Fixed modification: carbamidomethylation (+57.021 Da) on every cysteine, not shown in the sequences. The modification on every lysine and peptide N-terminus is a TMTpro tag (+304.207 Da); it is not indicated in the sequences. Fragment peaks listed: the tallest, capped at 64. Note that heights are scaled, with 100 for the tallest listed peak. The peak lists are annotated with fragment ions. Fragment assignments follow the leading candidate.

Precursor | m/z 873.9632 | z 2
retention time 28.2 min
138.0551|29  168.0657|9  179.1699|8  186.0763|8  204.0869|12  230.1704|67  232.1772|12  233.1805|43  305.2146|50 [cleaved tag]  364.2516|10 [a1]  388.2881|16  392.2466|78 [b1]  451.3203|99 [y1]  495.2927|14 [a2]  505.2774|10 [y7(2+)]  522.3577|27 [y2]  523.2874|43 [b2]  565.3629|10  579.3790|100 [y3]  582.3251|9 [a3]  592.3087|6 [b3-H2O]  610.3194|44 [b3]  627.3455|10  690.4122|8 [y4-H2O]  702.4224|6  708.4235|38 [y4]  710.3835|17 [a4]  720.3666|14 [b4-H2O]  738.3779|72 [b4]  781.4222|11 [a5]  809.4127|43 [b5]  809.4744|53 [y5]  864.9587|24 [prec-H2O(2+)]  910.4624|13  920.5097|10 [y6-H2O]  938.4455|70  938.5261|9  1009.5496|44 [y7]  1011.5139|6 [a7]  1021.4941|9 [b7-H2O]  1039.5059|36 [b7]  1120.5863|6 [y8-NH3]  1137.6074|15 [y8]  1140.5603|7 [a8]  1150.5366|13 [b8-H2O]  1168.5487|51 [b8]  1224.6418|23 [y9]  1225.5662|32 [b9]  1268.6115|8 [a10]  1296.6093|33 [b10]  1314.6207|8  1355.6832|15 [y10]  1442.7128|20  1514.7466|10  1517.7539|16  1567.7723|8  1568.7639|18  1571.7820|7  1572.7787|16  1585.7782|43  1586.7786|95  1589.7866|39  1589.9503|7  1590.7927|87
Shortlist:
1) SMSQAETEGAK [near certain, 99%]
Formula: C60[13C]14H125N15[15N]4O26S; Theoretical neutral mass: 1745.9115 Da; Share of listed intensity explained: 61%; Bonds covered: 10 of 10; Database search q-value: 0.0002; Protein's organism: Homo sapiens; Order not fixed by the main ion series: none

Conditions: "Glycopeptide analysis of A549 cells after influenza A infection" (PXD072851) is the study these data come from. The enzyme used for digestion was trypsin. Dissociation method: HCD.